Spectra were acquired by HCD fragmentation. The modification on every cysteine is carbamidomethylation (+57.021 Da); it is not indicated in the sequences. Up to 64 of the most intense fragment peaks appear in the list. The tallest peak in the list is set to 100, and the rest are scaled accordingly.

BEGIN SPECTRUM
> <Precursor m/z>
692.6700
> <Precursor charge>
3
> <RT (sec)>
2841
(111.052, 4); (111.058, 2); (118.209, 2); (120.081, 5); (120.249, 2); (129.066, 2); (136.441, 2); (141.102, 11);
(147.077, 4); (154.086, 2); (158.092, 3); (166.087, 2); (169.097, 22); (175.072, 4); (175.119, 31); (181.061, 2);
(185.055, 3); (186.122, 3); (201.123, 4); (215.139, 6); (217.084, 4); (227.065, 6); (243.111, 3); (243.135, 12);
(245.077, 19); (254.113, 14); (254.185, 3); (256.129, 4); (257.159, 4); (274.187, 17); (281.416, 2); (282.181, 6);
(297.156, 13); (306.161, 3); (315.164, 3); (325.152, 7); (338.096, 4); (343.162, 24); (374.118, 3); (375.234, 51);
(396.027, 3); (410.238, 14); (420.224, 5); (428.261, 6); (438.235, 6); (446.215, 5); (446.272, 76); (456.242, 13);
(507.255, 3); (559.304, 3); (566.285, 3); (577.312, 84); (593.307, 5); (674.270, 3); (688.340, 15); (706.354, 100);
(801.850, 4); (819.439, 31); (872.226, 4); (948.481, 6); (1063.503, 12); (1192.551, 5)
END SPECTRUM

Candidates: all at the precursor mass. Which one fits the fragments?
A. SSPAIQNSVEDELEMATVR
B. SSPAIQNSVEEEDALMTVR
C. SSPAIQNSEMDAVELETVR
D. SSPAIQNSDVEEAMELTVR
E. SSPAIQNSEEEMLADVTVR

Best fit: A
Count the b and y ions that match: 13 for A, 8 for B, 6 for C, 8 for D and 6 for E.

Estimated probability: 0.99
Peak annotations:
y(6): 706.354
y(5): 577.312
y(4): 446.272
y(3): 375.234
y(1): 175.119
y(7): 819.439
b(4): 343.162
int. PA: 169.097
int. ED: 245.077
y(2): 274.187
y(6)-H2O: 688.340
b(3)-H2O: 254.113
int. PAIQ: 410.238
b(5): 456.242
y(9): 1063.503
int. EL: 243.135
int. PA-CO: 141.102
b(4)-H2O: 325.152
int. EL-CO: 215.139
int. PAI: 282.181
int. ED-H2O: 227.065
y(8): 948.481
y(4)-H2O: 428.261
b(5)-H2O: 438.235
y(10): 1192.551
int. TV: 201.123
int. ED-CO: 217.084
y(2)-NH3: 257.159
a(2): 147.077
b(2): 175.072
int. SPA: 256.129
y(5)-H2O: 559.304
a(4): 315.164
int. EDE: 374.118
int. QN: 243.111
y(1)-NH3: 158.092